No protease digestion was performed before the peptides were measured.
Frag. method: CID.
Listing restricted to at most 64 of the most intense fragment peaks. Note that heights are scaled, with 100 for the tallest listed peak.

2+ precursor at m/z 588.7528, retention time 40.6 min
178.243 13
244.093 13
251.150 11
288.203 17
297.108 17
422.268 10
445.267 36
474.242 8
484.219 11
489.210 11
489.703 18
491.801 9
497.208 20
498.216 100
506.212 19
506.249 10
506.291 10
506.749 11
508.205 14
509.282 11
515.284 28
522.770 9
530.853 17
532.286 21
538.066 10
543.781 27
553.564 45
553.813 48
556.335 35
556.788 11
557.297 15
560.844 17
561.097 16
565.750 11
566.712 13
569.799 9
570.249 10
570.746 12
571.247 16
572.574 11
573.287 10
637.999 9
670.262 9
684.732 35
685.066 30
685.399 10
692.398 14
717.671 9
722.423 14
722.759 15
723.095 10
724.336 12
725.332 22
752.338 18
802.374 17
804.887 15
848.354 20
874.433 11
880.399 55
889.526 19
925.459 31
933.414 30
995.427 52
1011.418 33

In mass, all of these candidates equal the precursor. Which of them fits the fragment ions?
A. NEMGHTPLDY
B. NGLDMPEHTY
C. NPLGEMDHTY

A, i.e. NEMGHTPLDY. Per candidate, the matched b and y ions number 8 for A, 2 for B and 2 for C.

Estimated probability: 99%
Annotated peaks: y2 = 297.108; y7 = 802.374; y8 = 933.414; b2 = 244.093; b6 = 670.262; b8 = 880.399; b9 = 995.427; b9(2+) = 498.216; b9-18(2+) = 489.210; b9-17(2+) = 489.703